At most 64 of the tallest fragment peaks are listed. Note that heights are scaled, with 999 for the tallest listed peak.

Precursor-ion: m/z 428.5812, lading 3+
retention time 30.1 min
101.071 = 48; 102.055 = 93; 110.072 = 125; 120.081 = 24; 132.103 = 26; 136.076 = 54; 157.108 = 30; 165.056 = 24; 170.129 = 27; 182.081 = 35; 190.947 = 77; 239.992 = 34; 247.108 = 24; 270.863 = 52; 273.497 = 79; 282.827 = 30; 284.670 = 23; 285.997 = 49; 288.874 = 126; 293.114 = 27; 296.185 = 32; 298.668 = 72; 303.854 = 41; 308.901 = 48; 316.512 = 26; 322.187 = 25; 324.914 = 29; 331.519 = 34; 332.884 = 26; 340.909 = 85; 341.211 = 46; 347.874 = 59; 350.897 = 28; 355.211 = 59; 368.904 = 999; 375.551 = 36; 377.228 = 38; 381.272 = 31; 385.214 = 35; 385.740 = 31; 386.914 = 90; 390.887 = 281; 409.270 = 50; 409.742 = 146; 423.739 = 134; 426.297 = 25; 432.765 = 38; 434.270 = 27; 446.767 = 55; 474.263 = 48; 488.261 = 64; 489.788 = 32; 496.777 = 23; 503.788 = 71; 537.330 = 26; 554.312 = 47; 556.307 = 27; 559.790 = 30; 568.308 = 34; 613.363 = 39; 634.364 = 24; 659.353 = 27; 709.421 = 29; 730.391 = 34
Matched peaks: 132.103 (y1), 659.353 (y5), 730.391 (y6), 157.108 (b2²⁺), 426.297 (b3), 377.228 (b6²⁺), 296.185 (b2-NH3), 409.270 (b3-NH3), 537.330 (b4-NH3), 446.767 (b7-NH3²⁺), 503.788 (b8-NH3²⁺), 568.308 (b9-NH3²⁺), 101.071 (immonium Q), 102.055 (immonium E)
Matches:
* RRLQAQRNEL: 0.90
Modified residues: none
Precursor mass error: -0.0 ppm
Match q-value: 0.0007
Source protein: 26S proteasome regulatory subunit 8 (PSMC5, P62195)
Position in protein: 43-52
Taxon: Homo sapiens
Neutral mass: 1282.722 Da
Residues whose order the peaks leave open: R7-E9

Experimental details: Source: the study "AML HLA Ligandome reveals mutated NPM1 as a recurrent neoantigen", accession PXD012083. The biological source of the sample is Homo sapiens. Conditions of this sample: material: peripheral blood mononuclear cells; clinical group: acute myeloid leukemia; extract: HLA-bound peptides (immunoprecipitation). Digestion protocol: none (no protease). The technique used to fragment the peptides was HCD.